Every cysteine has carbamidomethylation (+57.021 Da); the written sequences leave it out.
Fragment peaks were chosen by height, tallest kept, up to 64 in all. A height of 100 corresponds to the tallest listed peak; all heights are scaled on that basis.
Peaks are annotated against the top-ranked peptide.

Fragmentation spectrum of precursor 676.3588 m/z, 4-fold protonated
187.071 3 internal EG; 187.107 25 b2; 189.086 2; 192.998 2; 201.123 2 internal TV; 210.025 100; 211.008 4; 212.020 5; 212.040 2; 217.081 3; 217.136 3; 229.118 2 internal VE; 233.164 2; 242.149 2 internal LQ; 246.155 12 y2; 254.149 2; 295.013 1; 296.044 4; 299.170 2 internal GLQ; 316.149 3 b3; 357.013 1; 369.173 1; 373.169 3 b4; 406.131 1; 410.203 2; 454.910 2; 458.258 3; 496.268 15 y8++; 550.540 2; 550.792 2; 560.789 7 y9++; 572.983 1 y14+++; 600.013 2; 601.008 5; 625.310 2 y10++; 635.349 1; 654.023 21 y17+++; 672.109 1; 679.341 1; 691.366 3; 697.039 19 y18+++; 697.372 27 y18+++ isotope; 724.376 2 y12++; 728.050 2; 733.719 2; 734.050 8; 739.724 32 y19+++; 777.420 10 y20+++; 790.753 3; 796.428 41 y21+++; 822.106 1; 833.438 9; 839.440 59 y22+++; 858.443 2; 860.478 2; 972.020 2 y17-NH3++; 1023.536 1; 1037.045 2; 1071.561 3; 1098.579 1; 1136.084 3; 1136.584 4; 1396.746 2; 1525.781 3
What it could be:
#1 SVEGLQEGSVLRVVEEPYTVREAR: 99%
Modified residues: none | Calculated mass: 2701.4035 Da | Error: +1.0 ppm | Explained intensity: 59% | Bonds covered: 12 of 23 | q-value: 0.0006 | Observed mass: 2701.406 Da

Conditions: The study's record names Homo sapiens and Mus musculus. The digesting enzyme was trypsin. What were the spectra measured on? Q Exactive.